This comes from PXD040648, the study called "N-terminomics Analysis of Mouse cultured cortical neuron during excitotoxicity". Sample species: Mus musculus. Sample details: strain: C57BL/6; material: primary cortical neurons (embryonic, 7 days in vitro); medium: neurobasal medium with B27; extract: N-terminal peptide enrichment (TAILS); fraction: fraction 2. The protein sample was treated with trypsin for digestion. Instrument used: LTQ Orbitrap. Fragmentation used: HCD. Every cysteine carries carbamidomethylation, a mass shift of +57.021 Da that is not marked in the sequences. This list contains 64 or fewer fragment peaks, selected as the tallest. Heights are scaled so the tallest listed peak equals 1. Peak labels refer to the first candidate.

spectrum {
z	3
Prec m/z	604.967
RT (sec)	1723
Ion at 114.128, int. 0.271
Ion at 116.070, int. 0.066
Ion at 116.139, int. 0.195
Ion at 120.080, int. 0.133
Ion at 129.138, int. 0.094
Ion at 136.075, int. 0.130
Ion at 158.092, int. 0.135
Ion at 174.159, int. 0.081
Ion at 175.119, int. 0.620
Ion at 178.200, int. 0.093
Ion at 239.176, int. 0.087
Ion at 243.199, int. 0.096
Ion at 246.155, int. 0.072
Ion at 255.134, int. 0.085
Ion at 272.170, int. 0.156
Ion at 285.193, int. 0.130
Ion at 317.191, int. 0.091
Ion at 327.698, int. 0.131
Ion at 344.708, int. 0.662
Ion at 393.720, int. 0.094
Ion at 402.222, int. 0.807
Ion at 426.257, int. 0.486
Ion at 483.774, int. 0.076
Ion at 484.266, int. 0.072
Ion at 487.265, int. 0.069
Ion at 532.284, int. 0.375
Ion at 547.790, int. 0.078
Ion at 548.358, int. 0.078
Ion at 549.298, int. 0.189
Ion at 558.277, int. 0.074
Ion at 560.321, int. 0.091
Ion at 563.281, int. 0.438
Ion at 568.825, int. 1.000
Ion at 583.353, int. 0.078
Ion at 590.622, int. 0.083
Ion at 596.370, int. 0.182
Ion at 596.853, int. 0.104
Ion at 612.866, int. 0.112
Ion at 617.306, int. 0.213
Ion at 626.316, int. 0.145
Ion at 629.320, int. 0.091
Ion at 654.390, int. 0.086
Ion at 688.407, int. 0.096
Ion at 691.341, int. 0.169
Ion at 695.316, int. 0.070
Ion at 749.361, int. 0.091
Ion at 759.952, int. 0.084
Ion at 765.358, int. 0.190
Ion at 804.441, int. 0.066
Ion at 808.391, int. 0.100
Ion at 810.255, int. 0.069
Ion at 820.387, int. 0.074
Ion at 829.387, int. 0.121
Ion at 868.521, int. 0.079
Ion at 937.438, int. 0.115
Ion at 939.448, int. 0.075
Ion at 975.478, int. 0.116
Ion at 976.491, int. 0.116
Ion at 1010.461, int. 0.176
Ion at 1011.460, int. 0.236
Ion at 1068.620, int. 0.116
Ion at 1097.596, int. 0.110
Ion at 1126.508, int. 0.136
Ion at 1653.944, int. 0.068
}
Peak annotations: y1 +R = 175.119, y2 +A = 246.155, y3 +A = 317.191, y5 +SQ = 532.284, y6 +K[+28.0313] = 688.407, y6²⁺ = 344.708, y7²⁺ +D = 402.222, y9 +GD = 975.478, b2 +K[+28.0313]Q = 285.193, b4 +YD = 563.281, b5 +Q = 691.341, b8 +FGD = 1010.461, y1-NH3 = 158.092, b6-H2O = 820.387, a1 = 129.138, F immonium = 120.080, Y immonium = 136.075
Match: K[+28.0313]QYDQFGDDK[+28.0313]SQAAR
Estimated probability: 85%
Close rivals: nothing close
Mods: dimethylation on K1 and dimethylation on K10
Formula: C78H121N23O27
Matched intensity: 40%
Cleavages seen: 10 of 14
Source protein: DnaJ homolog subfamily B member 12 (Dnajb12, Q9QYI4)
Location: 169-183
Species: Mus musculus
Order not fixed by the main ion series: K1-Q2, Y3-D4, G7-D8, S11-Q12